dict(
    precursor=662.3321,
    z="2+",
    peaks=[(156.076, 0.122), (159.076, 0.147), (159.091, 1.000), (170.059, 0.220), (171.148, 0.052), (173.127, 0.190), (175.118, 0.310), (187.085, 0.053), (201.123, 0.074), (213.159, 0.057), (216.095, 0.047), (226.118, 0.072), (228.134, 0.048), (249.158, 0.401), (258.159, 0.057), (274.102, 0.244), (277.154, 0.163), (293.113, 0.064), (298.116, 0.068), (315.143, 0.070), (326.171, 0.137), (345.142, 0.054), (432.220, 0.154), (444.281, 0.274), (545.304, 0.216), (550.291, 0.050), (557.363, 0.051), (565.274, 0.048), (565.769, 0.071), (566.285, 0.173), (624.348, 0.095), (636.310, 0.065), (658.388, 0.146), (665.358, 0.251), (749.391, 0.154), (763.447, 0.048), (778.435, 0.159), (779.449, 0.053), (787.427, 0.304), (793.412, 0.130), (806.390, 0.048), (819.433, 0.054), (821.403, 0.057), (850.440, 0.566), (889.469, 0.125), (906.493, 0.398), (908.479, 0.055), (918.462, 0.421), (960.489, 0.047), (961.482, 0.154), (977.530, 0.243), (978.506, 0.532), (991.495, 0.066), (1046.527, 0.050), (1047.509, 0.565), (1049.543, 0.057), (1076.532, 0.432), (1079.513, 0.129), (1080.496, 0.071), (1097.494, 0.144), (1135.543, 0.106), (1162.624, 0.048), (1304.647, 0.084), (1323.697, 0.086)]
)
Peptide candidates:
  LYEMEILAADR (0.99)
Calculated monoisotopic mass: 1322.6540 Da; Mass error: -3.3 ppm; Bonds covered: 7 of 10; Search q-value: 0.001; Species: Homo sapiens; Precursor neutral mass: 1322.650 Da
Peak annotations:
- y9, 1047.509
- y8, 918.462
- a2, 249.158
- y1, 175.118
- y7, 787.427
- y5, 545.304
- b2, 277.154
- y4, 432.220
- y6, 658.388

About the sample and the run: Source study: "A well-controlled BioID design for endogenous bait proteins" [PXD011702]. The sample under study is from Homo sapiens. The study develops a BioID proximity-labelling design for endogenous p53 in which a T2A-BirA* module is knocked into the TP53 locus and a base editor converts T2A cleavage into a p53-BirA* fusion, giving isogenic control and bait populations. Endogenous-design samples are compared with forced overexpression of p53-BirA* and parental controls by label-free quantification after doxorubicin treatment, in biological triplicate. Conditions of this sample: strain: HCT116; material: cells; treatment: doxorubicin and biotin; dose: doxorubicin 1 µM; biotin 50 µM; time: 24 h; medium: McCoy's 5A with dialyzed FBS; extract: streptavidin enrichment of biotinylated proteins. Protein cleavage by trypsin. Spectra from Q Exactive. Fragment m/z values are singly charged equivalents where a charge could be assigned, and as recorded otherwise.